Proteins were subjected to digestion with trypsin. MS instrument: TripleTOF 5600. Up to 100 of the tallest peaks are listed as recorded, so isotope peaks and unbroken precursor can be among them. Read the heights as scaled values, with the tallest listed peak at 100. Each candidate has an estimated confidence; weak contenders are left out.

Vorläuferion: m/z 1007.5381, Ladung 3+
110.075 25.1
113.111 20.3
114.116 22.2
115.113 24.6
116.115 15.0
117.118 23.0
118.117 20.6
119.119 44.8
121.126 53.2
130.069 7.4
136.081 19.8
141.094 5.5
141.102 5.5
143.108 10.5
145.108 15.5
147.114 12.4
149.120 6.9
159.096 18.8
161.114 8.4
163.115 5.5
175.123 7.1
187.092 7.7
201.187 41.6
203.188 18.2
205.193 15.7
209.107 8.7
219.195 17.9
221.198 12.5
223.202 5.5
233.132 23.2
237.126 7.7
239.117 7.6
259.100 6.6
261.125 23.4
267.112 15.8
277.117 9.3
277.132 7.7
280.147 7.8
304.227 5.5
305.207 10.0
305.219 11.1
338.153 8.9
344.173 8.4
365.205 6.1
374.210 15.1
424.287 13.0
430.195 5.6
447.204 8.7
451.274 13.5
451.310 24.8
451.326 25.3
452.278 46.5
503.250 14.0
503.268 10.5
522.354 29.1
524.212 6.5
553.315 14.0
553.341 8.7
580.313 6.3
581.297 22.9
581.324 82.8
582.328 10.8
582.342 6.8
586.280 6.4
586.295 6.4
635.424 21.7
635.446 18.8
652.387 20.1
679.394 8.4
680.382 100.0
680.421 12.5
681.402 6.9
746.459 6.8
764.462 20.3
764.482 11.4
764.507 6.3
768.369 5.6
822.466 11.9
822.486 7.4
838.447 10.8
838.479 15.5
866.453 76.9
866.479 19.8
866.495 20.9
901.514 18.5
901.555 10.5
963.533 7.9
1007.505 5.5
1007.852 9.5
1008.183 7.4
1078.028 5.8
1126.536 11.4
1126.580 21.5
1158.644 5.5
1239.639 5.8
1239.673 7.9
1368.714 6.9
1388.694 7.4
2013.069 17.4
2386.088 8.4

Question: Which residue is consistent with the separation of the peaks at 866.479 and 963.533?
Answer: The two peaks differ by 97.054; this matches proline (P), residue mass 97.053.

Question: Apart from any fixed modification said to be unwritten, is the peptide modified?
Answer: Yes: an iTRAQ 8-plex tag on the N-terminus and an iTRAQ 8-plex tag on K20.

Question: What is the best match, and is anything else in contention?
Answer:
1) (itraq8)-FEVWPYLETYTEDAAHELAK(itraq8) (firm, 99%)

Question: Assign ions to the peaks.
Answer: 451.310 (y1) | 522.354 (y2) | 635.446 (y3) | 764.482 (y4) | 901.555 (y5) | 451.274 (y5++) | 1158.644 (y8) | 1078.028 (y16++) | 452.278 (b1) | 581.324 (b2) | 680.382 (b3) | 866.479 (b4) | 963.533 (b5) | 1126.580 (b6) | 1239.673 (b7) | 1368.714 (b8) | 2386.088 (b17) | 746.459 (y4-H2O) | 424.287 (a1) | 652.387 (a3) | 838.479 (a4) | 374.210 (internal PYL) | 447.204 (internal WPY) | 503.250 (internal PYLE) | 113.111 (reporter) | 114.116 (reporter) | 115.113 (reporter) | 116.115 (reporter) | 117.118 (reporter) | 118.117 (reporter) | 119.119 (reporter) | 582.328 (b2 13C)